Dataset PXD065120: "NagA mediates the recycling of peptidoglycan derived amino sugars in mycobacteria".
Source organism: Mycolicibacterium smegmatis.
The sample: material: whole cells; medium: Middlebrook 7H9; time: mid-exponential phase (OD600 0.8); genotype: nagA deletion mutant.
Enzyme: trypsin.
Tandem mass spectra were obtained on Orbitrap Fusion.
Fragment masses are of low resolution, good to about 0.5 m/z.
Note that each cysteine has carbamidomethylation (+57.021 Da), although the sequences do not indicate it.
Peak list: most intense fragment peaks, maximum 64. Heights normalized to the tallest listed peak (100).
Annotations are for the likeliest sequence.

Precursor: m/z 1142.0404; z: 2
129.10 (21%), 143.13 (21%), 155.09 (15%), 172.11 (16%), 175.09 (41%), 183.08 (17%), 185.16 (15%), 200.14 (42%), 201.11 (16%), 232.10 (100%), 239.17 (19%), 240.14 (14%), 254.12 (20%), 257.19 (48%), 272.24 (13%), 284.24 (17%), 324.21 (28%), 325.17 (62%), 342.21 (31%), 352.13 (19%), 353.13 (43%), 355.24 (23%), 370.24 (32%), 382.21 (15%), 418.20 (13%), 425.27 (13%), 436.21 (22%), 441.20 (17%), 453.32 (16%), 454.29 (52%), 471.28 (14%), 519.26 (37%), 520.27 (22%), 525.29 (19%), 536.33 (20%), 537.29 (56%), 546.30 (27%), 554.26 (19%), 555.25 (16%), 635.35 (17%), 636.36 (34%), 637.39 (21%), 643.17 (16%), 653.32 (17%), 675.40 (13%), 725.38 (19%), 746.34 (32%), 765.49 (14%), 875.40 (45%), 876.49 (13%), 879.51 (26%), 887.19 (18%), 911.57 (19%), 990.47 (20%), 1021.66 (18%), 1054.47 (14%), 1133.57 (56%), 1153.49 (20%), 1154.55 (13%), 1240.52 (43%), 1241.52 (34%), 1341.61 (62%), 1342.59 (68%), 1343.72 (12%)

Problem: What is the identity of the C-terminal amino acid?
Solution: R, arginine.

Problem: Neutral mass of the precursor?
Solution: Subtract 1.00728 from the m/z and multiply the result by 2: 2282.066 Da.

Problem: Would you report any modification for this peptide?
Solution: Negative.

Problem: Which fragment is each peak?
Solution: 175.09 y1 +R, 232.10 y2 +G, 418.20 y4 +AD, 546.30 y5 +Q, 675.40 y6 +E, 746.34 y7 +A, 875.40 y8 +E, 990.47 y9 +D, 1153.49 y10 +Y, 1240.52 y11 +S, 1341.61 y12 +T, 200.14 b2 +QA, 257.19 b3 +G, 370.24 b4 +I, 471.28 b5 +T, 183.08 b2-NH3, 239.17 b3-H2O, 352.13 b4-H2O, 353.13 b4-NH3, 453.32 b5-H2O, 454.29 b5-NH3, 554.26 b6-H2O, 653.32 b7-H2O, 725.38 b8-NH3, 172.11 a2, 342.21 a4, 876.49 y8 isotope, 1154.55 y10 isotope, 1241.52 y11 isotope

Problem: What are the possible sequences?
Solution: QAGITTVATVTSYDEAEQADGR
Confidence in the match: secure

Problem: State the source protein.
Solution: Probable nitronate monooxygenase (MSMEG_4971, A0R234), residues 143 to 164; the same sequence is also encoded elsewhere (other genes: 1).

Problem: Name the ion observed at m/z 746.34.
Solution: Ion: y7. m/z: 746.34. Corresponds to the last 7 residues (AEQADGR), charge 1+.

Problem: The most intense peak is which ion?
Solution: Assignment for m/z 232.10: y2, i.e. the last 2 residues (GR), charge 1+.